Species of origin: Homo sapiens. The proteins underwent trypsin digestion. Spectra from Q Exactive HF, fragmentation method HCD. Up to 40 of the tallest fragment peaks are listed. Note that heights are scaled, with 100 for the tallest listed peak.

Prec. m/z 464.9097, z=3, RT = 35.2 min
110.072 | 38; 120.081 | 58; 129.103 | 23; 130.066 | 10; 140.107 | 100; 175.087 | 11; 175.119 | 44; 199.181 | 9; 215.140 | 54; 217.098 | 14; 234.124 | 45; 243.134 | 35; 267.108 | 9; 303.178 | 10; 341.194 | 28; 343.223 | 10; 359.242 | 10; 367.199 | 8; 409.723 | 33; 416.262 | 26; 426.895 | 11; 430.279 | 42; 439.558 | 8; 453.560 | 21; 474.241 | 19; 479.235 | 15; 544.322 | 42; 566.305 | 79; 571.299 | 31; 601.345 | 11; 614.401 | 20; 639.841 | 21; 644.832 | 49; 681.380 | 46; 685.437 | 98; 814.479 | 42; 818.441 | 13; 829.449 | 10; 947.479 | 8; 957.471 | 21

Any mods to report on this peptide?
Yes, it is modified: propionylation on K3.

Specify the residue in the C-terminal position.
That is arginine (R).

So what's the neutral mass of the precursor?
Neutral mass: 1391.707 Da; formula: (m/z − 1.00728) × 3.

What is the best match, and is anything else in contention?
{"NFK[Propionyl]EHHQLQR": 0.90}

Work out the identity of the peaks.
175.119: y1, 303.178: y2, 416.262: y3, 544.322: y4, 681.380: y5, 341.194: y5 2+, 818.441: y6, 409.723: y6 2+, 947.479: y7, 474.241: y7 2+, 566.305: y8 2+, 639.841: y9 2+, 426.895: y9 3+, 234.124: a2, 267.108: int(EH), 110.072: imm. H, 120.081: imm. F